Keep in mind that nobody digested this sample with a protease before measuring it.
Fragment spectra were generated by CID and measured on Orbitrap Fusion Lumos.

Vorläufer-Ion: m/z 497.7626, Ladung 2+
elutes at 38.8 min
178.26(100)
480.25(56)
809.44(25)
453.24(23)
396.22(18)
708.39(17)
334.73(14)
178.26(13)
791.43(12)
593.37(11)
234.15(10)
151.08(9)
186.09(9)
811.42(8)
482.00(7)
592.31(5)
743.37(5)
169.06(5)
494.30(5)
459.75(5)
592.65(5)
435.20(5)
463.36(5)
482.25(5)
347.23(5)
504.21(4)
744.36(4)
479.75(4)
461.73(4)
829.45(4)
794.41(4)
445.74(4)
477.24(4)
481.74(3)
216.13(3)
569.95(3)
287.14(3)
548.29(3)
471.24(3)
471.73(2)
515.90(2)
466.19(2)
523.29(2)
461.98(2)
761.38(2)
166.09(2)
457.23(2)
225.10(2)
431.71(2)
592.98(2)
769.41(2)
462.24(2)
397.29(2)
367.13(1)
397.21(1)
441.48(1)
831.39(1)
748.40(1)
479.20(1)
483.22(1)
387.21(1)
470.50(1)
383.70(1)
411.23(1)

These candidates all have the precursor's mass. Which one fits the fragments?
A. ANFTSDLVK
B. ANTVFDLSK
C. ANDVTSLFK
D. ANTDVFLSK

D: ANTDVFLSK. Counting the matched b and y ions gives 3 for A, 8 for B, 4 for C and 10 for D.

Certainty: very high, 99%
Labelled peaks:
- y2, 234.15
- y3, 347.23
- y4, 494.30
- y5, 593.37
- y6, 708.39
- y7, 809.44
- y8++, 462.24
- b2, 186.09
- b3, 287.14
- b7, 761.38
- y2-H2O, 216.13
- y7-H2O, 791.43
- y7-H2O++, 396.22
- y8-H2O++, 453.24
- b2-NH3, 169.06
- b5-H2O, 483.22
- b7-H2O, 743.37
- b7-NH3, 744.36
- b8-NH3, 831.39